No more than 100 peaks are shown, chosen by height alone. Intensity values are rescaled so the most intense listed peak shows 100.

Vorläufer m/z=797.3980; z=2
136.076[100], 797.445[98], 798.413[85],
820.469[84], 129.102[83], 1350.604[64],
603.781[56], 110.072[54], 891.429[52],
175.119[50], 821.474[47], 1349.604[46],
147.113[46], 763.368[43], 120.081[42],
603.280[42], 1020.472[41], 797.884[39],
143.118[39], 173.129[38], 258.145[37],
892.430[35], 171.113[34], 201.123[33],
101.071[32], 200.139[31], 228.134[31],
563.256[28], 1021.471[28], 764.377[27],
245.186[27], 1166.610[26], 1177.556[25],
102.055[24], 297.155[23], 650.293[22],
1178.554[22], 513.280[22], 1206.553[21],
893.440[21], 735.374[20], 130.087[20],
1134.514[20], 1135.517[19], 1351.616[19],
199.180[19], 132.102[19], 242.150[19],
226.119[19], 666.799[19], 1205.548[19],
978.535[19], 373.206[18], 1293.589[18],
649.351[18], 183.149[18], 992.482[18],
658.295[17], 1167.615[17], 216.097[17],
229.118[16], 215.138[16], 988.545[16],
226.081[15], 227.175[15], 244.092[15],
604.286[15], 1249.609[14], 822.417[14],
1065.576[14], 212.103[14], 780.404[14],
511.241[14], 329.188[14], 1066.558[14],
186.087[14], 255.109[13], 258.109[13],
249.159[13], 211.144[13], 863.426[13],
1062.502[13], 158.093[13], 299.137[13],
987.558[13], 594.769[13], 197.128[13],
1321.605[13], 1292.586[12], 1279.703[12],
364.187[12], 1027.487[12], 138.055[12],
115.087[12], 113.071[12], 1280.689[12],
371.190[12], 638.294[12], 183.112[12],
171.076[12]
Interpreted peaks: 132.102 -> y1 +I; 245.186 -> y2 +L; 563.256 -> b4; 650.293 -> b5 +S; 763.368 -> b6 +L; 891.429 -> b7 +Q; 1020.472 -> b8 +E; 1134.514 -> b9 +N; 1205.548 -> b10 +A; 603.280 -> b10++; 1292.586 -> b11 +S; 1349.604 -> b12 +G; 227.175 -> y2-H2O; 594.769 -> b10-NH3++; 666.799 -> b12-NH3++; 735.374 -> a6; 992.482 -> a8; 1177.556 -> a10; 1321.605 -> a12; 216.097 -> internal-ASG; 258.145 -> internal-SGL; 364.187 -> internal-YSL; 371.190 -> internal-LQE; 101.071 -> immonium Q; 102.055 -> immonium E; 136.076 -> immonium Y; 603.781 -> b10++ isotope; 604.286 -> b10++ 2nd isotope; 764.377 -> b6 isotope; 892.430 -> b7 isotope; 893.440 -> b7 2nd isotope; 1021.471 -> b8 isotope; 1135.517 -> b9 isotope; 1178.554 -> a10 isotope; 1206.553 -> b10 isotope; 1293.589 -> b11 isotope; 1350.604 -> b12 isotope; 1351.616 -> b12 2nd isotope
First choice: NREYSLQENASGLI, 99%
Mods: none | Theoretical neutral mass: 1592.7794 Da | Backbone bonds with an ion: 10 of 13 | Species: Mus musculus

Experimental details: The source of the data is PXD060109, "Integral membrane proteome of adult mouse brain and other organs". Sample species: Mus musculus. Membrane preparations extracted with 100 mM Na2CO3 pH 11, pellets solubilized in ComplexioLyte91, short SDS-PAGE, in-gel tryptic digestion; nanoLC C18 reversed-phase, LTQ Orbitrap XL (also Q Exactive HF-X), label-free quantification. Experimental condition: genotype: wild type; material: lung; extract: integral membrane fraction (carbonate-extracted); time: adult. The proteins had been digested by trypsin.